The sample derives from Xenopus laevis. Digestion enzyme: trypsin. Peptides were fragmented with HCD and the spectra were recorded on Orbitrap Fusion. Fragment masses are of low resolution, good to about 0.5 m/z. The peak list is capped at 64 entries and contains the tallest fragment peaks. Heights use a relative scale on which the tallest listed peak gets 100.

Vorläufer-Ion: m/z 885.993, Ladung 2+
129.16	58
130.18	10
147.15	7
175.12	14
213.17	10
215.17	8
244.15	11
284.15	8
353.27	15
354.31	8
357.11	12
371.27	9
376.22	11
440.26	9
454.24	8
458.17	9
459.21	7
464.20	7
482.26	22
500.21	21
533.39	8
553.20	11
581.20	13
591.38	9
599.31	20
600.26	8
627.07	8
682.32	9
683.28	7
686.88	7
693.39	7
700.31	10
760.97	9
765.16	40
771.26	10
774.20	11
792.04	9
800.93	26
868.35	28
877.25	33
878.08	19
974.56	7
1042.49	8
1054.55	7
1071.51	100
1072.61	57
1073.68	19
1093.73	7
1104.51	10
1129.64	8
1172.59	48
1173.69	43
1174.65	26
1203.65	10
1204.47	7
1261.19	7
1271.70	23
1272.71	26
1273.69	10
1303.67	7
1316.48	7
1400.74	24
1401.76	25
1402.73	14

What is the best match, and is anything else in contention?
ELKEVTPEALQMVKR
Probability: 99%
Alternatives: none close

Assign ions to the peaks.
175.12  y1
215.17  a2
353.27  b3-H2O
371.27  b3
482.26  b4-H2O
500.21  b4
533.39  y4
581.20  b5-H2O
599.31  b5
600.26  b5 iso1
682.32  b6-H2O
700.31  b6
765.16  y13++
877.25  precursor-H2O++
974.56  y8
1054.55  y9-NH3
1071.51  y9
1072.61  y9 iso1
1172.59  y10
1173.69  y10 iso1
1271.70  y11
1400.74  y12
1401.76  y12 iso1

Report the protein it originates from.
Phosphoribosylaminoimidazole carboxylase (XELAEV_18005305mg, A0A974DX35), residues 791 to 805 (not unique: other genes encoding it, 2).

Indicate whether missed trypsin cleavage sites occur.
2 missed: after K3 and K14.

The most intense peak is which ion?
Ion y9 is the peak at m/z 1071.51: the last 9 residues (PEALQMVKR), charge 1+.